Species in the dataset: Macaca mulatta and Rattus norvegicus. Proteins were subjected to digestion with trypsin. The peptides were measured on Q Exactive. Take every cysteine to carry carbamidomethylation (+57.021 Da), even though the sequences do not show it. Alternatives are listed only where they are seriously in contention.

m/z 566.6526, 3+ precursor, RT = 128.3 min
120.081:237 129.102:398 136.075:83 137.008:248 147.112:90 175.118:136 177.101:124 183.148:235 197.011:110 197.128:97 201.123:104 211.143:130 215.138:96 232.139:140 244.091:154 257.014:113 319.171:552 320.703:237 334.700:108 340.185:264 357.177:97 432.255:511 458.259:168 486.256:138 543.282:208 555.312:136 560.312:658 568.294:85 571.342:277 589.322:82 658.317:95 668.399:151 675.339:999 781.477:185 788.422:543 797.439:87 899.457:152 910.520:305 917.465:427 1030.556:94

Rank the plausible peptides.
IKESLPIEIDQLSGR
ID confidence: confident
Could also be: none

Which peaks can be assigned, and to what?
175.12,y1
232.14,y2
319.17,y3
432.26,y4
560.31,y5
675.34,y6
788.42,y7
917.47,y8
1030.56,y9
486.26,y13+++
458.26,b4
571.34,b5
668.40,b6
334.70,b6++
781.48,b7
910.52,b8
543.28,y5-NH3
658.32,y6-NH3
899.46,y8-H2O
183.15,int LP-CO
201.12,int SL
211.14,int LP
244.09,int DQ
340.19,int PIE
357.18,int IDQ
568.29,int PIEID